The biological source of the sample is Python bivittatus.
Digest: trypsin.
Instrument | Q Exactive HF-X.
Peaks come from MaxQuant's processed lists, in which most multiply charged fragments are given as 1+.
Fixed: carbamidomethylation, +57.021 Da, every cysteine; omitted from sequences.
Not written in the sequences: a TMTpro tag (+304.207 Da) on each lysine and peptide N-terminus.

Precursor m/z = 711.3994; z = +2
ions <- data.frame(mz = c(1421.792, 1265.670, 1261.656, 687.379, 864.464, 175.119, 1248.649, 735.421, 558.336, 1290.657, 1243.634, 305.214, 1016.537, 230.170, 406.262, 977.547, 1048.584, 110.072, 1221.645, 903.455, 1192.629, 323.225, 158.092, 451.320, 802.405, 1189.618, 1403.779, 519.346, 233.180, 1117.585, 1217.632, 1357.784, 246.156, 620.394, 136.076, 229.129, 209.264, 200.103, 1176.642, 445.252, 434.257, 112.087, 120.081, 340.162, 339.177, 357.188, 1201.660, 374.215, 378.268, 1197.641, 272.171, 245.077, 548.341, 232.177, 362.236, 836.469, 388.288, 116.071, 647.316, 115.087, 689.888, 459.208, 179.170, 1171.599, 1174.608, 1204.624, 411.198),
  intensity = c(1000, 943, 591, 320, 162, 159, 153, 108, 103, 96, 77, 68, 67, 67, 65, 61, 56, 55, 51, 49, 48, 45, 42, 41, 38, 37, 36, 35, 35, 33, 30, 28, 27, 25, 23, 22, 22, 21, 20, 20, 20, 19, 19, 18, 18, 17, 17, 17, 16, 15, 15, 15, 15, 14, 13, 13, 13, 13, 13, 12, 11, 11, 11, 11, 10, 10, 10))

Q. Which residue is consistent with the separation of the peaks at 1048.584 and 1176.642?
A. The peaks are 128.058 apart, matching glutamine (Q) with residue mass 128.059.

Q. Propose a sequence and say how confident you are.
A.
- TLTDELAQAR - 99%

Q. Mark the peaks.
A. immonium R-NH3 = 112.087, y1-NH3 = 158.092, y1 = 175.119, y2-NH3 = 229.129, y2 = 246.156, cleaved tag = 305.214, y3-NH3 = 357.188, y3 = 374.215, a1 = 378.268, b1 = 406.262, y4 = 445.252, int. LTDE = 459.208, b2 = 519.346, y5 = 558.336, b3 = 620.394, y6 = 687.379, b4 = 735.421, y7 = 802.405, a5 = 836.469, b5 = 864.464, y8 = 903.455, b6 = 977.547, y9 = 1016.537, b7 = 1048.584, b8 = 1176.642, prec = 1421.792

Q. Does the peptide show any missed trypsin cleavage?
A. No, none.